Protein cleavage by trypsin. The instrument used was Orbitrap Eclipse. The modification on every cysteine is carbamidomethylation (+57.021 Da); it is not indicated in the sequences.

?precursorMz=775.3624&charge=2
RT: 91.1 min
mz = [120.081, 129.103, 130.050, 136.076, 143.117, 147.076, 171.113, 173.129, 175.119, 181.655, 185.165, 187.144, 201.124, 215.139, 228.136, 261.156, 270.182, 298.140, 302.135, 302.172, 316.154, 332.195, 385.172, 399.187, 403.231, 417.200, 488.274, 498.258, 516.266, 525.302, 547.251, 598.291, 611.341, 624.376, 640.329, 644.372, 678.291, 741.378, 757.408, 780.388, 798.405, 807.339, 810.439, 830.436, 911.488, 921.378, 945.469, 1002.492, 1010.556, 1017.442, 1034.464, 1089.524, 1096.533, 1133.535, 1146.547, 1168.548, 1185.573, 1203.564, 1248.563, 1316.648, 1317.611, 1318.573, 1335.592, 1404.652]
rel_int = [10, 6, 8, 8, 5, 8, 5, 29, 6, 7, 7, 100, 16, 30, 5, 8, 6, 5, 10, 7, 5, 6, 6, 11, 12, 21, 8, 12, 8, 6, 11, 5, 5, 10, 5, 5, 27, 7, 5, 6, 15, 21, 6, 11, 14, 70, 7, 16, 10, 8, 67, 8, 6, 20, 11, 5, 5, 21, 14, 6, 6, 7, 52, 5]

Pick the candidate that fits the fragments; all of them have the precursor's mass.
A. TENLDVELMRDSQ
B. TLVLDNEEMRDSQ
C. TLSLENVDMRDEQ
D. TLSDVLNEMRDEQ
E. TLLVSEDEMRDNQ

Best fit: D
Matched b and y ions by option: 1 for A, 3 for B, 8 for C, 13 for D and 3 for E.

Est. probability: 99%
Annotation:
130.05 → y1-NH3
147.08 → y1
173.13 → int LS-CO
187.14 → a2
201.12 → int LS
215.14 → b2
228.14 → int LN
298.14 → int LSD-H2O
302.14 → int SDV
302.17 → b3
316.15 → int LSD
399.19 → b4-H2O
417.20 → b4
488.27 → a5
498.26 → b5-H2O
516.27 → b5
547.25 → y4
611.34 → b6-H2O
678.29 → y5
807.34 → y6
921.38 → y7
1017.44 → y8-NH3
1034.46 → y8
1133.54 → y9
1248.56 → y10
1318.57 → y11-NH3
1335.59 → y11